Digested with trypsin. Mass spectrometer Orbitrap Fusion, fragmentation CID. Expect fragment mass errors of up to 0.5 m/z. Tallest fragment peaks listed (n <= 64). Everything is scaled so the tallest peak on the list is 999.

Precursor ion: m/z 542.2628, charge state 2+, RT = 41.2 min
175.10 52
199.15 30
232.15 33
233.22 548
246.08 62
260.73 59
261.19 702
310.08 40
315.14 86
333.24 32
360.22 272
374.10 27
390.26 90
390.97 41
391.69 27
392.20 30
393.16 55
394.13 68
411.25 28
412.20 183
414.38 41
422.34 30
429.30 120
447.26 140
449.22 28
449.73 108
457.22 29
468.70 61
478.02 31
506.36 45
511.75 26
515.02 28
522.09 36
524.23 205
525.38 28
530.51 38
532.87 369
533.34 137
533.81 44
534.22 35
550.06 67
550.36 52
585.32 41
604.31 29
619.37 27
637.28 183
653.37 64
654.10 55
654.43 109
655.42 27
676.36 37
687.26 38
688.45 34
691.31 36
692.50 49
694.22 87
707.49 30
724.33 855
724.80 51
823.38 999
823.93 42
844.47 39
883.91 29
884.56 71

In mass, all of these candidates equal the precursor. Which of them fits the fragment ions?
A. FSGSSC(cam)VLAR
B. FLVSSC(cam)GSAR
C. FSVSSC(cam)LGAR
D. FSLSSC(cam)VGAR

FLVSSC(cam)GSAR (B). Matched b and y fragment ions: 5 for A, 15 for B, 3 for C and 4 for D.

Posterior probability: 0.99
Peak annotations: 175.10: y1; 246.08: y2; 333.24: y3; 390.26: y4; 637.28: y6; 724.33: y7; 823.38: y8; 412.20: y8²⁺; 261.19: b2; 360.22: b3; 447.26: b4; 694.22: b6; 315.14: y3-H2O; 429.30: b4-H2O; 676.36: b6-H2O; 233.22: a2; 532.87: p-H2O²⁺